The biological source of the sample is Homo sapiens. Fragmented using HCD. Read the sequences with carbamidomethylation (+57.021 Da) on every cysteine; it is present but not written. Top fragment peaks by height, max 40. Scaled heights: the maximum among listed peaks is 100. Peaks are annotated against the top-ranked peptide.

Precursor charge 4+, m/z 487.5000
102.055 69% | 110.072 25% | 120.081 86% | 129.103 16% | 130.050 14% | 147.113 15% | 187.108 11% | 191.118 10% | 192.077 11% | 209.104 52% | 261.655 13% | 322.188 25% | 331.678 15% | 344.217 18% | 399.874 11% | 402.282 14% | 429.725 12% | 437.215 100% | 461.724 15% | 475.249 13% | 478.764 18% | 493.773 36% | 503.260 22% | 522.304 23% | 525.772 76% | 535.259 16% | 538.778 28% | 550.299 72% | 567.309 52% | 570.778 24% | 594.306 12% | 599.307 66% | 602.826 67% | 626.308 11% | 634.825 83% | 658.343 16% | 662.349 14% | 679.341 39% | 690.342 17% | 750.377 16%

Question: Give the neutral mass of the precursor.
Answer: 1945.971 Da, the result of (m/z minus 1.00728) times 4.

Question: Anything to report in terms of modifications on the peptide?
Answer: Yes, it carries oxidation on M10.

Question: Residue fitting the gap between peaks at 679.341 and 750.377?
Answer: Spacing 71.036 -> alanine (A), residue mass 71.037.

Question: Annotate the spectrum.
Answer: y1 = 147.113; y3 = 402.282; y5++ = 344.217; y7++ = 475.249; y8++ = 525.772; y9++ = 599.307; y9+++ = 399.874; y10++ = 634.825; b2 = 209.104; b3 = 322.188; b4 = 437.215; b5 = 550.299; b6 = 679.341; b7 = 750.377; y1-H2O = 129.103; y8-CH4SO++ = 493.773; y9-CH4SO++ = 567.309; y10-CH4SO++ = 602.826; y10-NH3++ = 626.308; y11-H2O++ = 690.342; a5 = 522.304; immonium E = 102.055; immonium H = 110.072; immonium F = 120.081

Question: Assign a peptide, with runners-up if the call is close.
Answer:
- AHLDIEAFTM[+15.9949]DREVRK 99%

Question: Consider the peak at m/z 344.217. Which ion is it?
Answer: The annotation at m/z 344.217 is y5++, which stands for the last 5 residues (REVRK), charge 2+.

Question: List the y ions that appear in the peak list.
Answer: y1, y3, y5, y7, y8, y9 and y10.